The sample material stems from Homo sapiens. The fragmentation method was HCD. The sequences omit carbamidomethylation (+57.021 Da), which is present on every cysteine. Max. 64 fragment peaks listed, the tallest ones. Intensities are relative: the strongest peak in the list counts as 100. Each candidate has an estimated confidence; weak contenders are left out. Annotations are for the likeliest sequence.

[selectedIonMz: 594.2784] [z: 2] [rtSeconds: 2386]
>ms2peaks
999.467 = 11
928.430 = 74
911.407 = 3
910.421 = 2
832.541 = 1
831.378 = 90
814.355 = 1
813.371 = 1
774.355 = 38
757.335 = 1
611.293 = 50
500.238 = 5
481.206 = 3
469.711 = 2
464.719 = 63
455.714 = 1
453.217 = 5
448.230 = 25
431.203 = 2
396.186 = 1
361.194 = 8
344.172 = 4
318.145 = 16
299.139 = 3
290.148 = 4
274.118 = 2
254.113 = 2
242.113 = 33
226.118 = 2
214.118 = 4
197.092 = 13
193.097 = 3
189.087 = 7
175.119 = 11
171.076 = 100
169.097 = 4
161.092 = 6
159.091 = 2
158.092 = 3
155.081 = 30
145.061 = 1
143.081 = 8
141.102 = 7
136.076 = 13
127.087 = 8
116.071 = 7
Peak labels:
b2-H2O	171.076
y6	831.378
y7	928.430
y7++	464.719
y4	611.293
y5	774.355
b3-H2O	242.113
internal PG	155.081
y3	448.230
internal PGY	318.145
imm(Y)	136.076
y1	175.119
y8	999.467
internal PG-CO	127.087
y2	361.194
internal AP-CO	141.102
b2	189.087
a2	161.092
y8++	500.238
y2-NH3	344.172
internal AP	169.097
internal PGYY	481.206
y7-NH3	911.407
y1-NH3	158.092
internal APG	226.118
internal SW	274.118
y7-H2O	910.421
y3-NH3	431.203
imm(W)	159.091
y6-NH3	814.355
b5-H2O	396.186
y7-H2O++	455.714
y5-NH3	757.335
y6-H2O	813.371
Best match: STAPGYYSWR
Chance of being right: 0.99
Other contenders: none
Modified residues: none; Chemical formula: C55H74N14O16; From protein: Caspase-3 (CASP3, P42574); Protein's organism: Homo sapiens; Order not shown by the fragments: S1-T2